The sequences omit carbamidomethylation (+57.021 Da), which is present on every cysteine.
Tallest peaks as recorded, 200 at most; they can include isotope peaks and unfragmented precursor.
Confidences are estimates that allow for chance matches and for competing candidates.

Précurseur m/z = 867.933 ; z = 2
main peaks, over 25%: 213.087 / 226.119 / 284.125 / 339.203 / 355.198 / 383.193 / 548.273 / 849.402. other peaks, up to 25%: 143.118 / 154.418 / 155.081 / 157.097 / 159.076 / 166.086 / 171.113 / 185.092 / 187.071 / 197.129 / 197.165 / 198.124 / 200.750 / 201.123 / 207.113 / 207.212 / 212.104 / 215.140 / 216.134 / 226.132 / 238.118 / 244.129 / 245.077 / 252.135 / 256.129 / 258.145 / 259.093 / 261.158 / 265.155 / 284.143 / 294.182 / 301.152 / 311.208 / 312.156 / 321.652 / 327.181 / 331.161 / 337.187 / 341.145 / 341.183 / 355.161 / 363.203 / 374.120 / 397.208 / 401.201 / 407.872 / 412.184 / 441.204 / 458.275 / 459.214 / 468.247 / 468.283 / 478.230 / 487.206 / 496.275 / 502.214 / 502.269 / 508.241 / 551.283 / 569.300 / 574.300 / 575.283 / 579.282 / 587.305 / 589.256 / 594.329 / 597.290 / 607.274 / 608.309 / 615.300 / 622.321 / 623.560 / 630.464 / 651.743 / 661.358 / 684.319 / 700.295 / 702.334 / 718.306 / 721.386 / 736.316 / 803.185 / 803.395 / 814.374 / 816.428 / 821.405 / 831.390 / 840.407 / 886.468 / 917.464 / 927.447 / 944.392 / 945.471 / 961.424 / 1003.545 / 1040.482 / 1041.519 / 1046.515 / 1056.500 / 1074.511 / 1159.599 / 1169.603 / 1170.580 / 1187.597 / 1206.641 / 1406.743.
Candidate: FSKDEEIPQIPDAVF
ID confidence: very strong, 99%
Could also be: -
Molecular formula: C80H119N17O26
Theoretical neutral mass: 1733.8512 Da
Matched intensity: 52%
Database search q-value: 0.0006
Taxon: Caenorhabditis elegans
Order not shown by the fragments: F1-K3, P8-Q9, P11-A13
Peak assignments:
166.086	y1
265.155	y2
548.273	y5
661.358	y6
886.468	y8
363.203	b3
478.230	b4
607.274	b5
736.316	b6
849.402	b7
1074.511	b9
1187.597	b10
718.306	b6-H2O
831.390	b7-H2O
1056.500	b9-H2O
1170.580	b10-NH3
207.113	a2
579.282	a5
821.405	a7
1046.515	a9
1159.599	a10
284.125	internal-PDA
331.161	internal-SKD
339.203	internal-IPQ
374.120	internal-DEE
383.193	internal-PDAV
397.208	internal-IPDA
468.247	internal-EIPQ
487.206	internal-DEEI
502.214	internal-KDEE
551.283	internal-PQIPD
622.321	internal-PQIPDA

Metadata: This sample is of Caenorhabditis elegans origin. Recorded for this sample: strain: syp-4::ha(ie29); gfp::cosa-1(meIs8); genotype: HA-tagged SYP-4, GFP-tagged COSA-1; material: meiotic nuclei from germline; time: young adult (48 hours after L1); medium: peptone-enriched nematode growth medium with E. coli OP50; treatment: bait: anti-HA antibody (SYP-4::HA); extract: anti-HA immunoprecipitation, in-gel digestion. Protein cleavage by chymotrypsin.